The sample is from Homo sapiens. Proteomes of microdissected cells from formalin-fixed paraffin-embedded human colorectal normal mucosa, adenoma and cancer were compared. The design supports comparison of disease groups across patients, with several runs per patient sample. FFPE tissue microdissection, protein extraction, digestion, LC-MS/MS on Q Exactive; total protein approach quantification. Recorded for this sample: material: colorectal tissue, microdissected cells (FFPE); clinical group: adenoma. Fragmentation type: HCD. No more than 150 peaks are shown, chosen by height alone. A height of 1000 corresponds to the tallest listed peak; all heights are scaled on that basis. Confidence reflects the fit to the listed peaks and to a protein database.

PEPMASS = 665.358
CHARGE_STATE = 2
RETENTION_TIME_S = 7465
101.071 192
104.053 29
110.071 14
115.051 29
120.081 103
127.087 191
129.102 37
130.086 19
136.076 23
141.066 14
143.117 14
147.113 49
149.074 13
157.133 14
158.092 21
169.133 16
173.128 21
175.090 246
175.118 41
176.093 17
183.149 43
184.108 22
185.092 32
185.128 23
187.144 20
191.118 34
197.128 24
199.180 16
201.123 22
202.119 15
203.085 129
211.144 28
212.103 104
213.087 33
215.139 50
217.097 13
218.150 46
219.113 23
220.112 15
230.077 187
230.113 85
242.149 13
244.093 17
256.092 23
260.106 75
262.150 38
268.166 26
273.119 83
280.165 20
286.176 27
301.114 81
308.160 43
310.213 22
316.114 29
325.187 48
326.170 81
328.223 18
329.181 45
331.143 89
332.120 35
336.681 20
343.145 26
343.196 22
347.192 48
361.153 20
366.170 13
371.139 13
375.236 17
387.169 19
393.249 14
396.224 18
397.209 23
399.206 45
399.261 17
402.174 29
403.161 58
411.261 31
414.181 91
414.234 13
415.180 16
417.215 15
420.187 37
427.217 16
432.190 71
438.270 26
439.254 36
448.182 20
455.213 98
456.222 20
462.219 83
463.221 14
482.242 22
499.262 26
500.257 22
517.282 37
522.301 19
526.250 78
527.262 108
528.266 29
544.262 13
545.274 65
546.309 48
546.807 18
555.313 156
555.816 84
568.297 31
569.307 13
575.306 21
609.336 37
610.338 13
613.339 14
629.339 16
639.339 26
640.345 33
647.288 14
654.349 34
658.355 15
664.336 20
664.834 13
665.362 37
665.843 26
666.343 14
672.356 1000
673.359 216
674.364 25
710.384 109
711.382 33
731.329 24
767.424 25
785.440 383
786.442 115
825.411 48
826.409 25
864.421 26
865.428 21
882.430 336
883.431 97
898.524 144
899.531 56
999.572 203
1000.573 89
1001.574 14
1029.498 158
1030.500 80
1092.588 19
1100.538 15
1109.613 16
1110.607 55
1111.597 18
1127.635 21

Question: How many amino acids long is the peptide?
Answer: 12 residues long.

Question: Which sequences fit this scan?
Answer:
#1 AMQTLIPIDEAK (very strong, 99%)

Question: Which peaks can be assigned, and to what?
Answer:
101.071,Imm-Q
104.053,Imm-M
129.102,y1-H2O
130.086,y1-NH3
147.113,y1
175.090,a2
176.093,a2 isotope
183.149,int. IP-CO
187.144,int. TL-CO
197.128,int. TL-H2O
201.123,y2-NH3
202.119,int. QT-CO
203.085,b2
211.144,int. IP
212.103,int. QT-H2O
215.139,int. TL
218.150,y2
230.113,int. QT
260.106,int. MQ
310.213,int. TLI-H2O
316.114,int. DEA
325.187,int. QTL-H2O
326.170,int. PID
328.223,int. TLI
329.181,y3-H2O
331.143,b3
336.681,y6++
343.145,int. MQT-H2O
343.196,int. QTL
347.192,y3
361.153,int. MQT
414.181,b4-H2O
432.190,b4
439.254,int. IPID
455.213,int. PIDE
462.219,y4
463.221,y4 isotope
517.282,a5
526.250,int. PIDEA
527.262,b5-H2O
528.266,b5-H2O isotope
545.274,b5
555.313,y10-H2O++
555.816,y10-H2O++ isotope
575.306,y5
640.345,b6-H2O
654.349,y6-H2O
658.355,b6
665.362,parent++
672.356,y6
673.359,y6 isotope
674.364,y6 2nd isotope
767.424,y7-H2O
785.440,y7
786.442,y7 isotope
898.524,y8
899.531,y8 isotope
999.572,y9
1000.573,y9 isotope
1001.574,y9 2nd isotope
1109.613,y10-H2O
1110.607,y10-NH3
1127.635,y10

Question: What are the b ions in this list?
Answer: b2, b3, b4, b5 and b6.

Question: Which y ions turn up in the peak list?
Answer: y1, y2, y3, y4, y5, y6, y7, y8, y9 and y10.

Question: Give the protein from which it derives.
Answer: Importin-4 (IPO4, Q8TEX9), residues 209 to 220.